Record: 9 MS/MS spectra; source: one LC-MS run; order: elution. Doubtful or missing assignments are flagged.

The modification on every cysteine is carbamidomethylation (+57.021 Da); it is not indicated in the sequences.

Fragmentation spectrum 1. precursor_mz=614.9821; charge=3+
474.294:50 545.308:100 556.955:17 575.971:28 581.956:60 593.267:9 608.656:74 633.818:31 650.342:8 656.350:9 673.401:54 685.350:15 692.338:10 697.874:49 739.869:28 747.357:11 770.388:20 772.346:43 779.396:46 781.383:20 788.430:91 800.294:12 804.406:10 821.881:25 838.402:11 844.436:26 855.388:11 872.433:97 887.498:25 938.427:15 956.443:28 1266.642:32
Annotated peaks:
* 545.308 = y5
* 581.956 = y15^3+
* 633.818 = y11^2+
* 673.401 = y6
* 692.338 = b6
* 697.874 = y12^2+
* 770.388 = y13-H2O^2+
* 779.396 = y13^2+
* 788.430 = y7
* 855.388 = b7
* 872.433 = y15^2+
* 887.498 = y8
* 938.427 = b8-H2O
* 956.443 = b8
* 1266.642 = y11
Putative peptide: VGEYKDYTVDKAVEAR
Reliability: 99%

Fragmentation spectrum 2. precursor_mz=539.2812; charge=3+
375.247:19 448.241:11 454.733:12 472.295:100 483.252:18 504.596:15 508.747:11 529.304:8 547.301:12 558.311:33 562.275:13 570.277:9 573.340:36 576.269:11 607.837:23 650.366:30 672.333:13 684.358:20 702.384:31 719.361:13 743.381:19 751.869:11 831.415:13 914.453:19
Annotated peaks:
* 472.295 = y4
* 573.340 = y5
* 684.358 = y6-H2O
* 702.384 = y6
* 751.869 = y13^2+
* 831.415 = y7
* 914.453 = b8
Putative peptide: LDKLGEEEETPSIR
Reliability: 90%

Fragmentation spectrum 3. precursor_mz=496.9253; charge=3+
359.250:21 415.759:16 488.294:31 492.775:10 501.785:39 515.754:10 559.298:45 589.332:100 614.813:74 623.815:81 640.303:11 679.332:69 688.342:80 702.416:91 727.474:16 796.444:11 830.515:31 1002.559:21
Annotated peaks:
* 415.759 = y7^2+
* 492.775 = y9-H2O^2+
* 501.785 = y9^2+
* 559.298 = y10^2+
* 589.332 = y5
* 614.813 = y11-H2O^2+
* 623.815 = y11^2+
* 679.332 = y12-H2O^2+
* 688.342 = y12^2+
* 702.416 = y6
* 830.515 = y7
* 1002.559 = y9
Putative peptide: LEEDGDKLTEALR
Reliability: 99%

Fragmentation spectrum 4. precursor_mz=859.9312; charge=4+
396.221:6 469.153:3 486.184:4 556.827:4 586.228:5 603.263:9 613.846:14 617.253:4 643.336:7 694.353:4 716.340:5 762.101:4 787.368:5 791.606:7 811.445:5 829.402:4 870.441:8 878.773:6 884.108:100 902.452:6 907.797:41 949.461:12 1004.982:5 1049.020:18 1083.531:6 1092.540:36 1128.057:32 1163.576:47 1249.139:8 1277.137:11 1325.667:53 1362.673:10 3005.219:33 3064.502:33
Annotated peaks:
* 486.184 = b5-H2O
* 586.228 = b6-NH3
* 603.263 = b6
* 643.336 = y11-H2O^2+
* 716.340 = b7
* 787.368 = b8
* 870.441 = y15^2+
* 884.108 = y26^3+
* 907.797 = y27^3+
* 949.461 = y17^2+
* 1004.982 = y18-NH3^2+
* 1049.020 = y19^2+
* 1083.531 = y20-H2O^2+
* 1092.540 = y20^2+
* 1128.057 = y21^2+
* 1163.576 = y22^2+
* 1277.137 = y25^2+
* 1325.667 = y26^2+
Putative peptide: ACGTNVIAPGGIAASAQSAANHNATIDRDEDKIK
Reliability: 90%

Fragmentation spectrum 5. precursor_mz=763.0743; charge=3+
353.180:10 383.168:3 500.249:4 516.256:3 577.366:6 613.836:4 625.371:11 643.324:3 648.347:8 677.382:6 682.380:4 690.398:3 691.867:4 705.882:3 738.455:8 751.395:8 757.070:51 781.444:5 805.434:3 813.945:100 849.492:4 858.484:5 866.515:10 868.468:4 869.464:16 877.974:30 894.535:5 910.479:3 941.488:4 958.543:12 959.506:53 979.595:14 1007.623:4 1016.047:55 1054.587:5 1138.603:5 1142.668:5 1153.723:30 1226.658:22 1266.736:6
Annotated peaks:
* 353.180 = b3-NH3
* 613.836 = y11^2+
* 643.324 = b5-H2O
* 648.347 = y5
* 757.070 = p-H2O^3+
* 805.434 = y14-NH3^2+
* 813.945 = y14^2+
* 858.484 = y7
* 869.464 = y15-NH3^2+
* 877.974 = y15^2+
* 910.479 = b16-H2O^2+
* 959.506 = y16^2+
* 1016.047 = y17^2+
* 1226.658 = y11
Putative peptide: QQLYQPFRPPSSPIPTQFR
Reliability: 90%
Apparently also in the isolation window: LGPNYLQLPVNAPK, 2+, precursor 762.44. Ions: y6 625.371, y7 738.455, y8 866.515, y9 979.595, y10 1142.668

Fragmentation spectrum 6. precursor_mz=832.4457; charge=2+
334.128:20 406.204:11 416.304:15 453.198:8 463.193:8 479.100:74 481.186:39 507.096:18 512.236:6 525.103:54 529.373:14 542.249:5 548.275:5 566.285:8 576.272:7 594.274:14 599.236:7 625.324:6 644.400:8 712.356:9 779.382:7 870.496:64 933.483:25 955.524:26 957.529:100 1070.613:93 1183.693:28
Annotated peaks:
* 512.236 = int PEDIG
* 529.373 = y5
* 566.285 = a5
* 576.272 = b5-H2O
* 594.274 = b5
* 625.324 = int PEDIGI
* 644.400 = y6
* 870.496 = y8
* 957.529 = y9
* 1070.613 = y10
* 1183.693 = y11
Putative peptide: STYEILSPEDIGIVK
Reliability: 90%

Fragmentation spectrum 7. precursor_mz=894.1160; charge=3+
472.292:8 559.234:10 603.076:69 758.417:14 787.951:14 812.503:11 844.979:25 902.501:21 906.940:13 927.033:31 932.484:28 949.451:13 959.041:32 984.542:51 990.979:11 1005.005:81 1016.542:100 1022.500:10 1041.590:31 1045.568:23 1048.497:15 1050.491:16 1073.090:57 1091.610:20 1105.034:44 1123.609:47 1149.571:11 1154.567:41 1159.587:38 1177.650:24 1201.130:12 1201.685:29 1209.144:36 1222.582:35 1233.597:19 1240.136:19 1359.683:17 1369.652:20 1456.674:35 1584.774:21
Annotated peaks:
* 559.234 = b5
* 906.940 = y16^2+
* 1005.005 = y18^2+
* 1222.582 = y11
* 1233.597 = y22^2+
* 1369.652 = y12
* 1456.674 = y13
* 1584.774 = y14
Putative peptide: TIDNDIPVIDKSFGFDTAVEEAQR
Reliability: 90%

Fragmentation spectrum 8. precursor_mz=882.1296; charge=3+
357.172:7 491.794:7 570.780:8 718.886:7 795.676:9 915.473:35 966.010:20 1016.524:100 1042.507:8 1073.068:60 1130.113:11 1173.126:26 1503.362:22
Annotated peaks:
* 915.473 = y16^2+
* 966.010 = y17^2+
* 1016.524 = y18^2+
* 1073.068 = y19^2+
* 1173.126 = y21^2+
Putative peptide: SDPSLLTTPSLSFFRDYLESLGAK
Reliability: 60%
Next best: another sequence or form, 40%

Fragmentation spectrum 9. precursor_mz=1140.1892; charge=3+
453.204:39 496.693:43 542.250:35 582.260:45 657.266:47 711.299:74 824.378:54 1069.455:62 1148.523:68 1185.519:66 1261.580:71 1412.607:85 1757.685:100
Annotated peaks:
* 453.204 = y3
* 582.260 = y4
* 711.299 = y5
* 824.378 = y6
* 1069.455 = y8
* 1148.523 = b10
* 1261.580 = b11
* 1412.607 = y11
* 1757.685 = y14
Putative peptide: YQLPSEDLDSLISVTTDEDLDNMIEEYDR
Reliability: 90%

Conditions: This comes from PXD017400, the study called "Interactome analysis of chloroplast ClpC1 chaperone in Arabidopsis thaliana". Species sampled: Arabidopsis thaliana. Strep-Tactin XT affinity purification, SDS-PAGE, 6 gel slices per lane, in-gel trypsin digestion, nanoLC C18 100 min gradient, Q Exactive data-dependent MS/MS. Recorded for this sample: material: rosette leaf, StrepTactin affinity eluate. The digest was prepared with trypsin. Measurements were performed with Q Exactive as the instrument.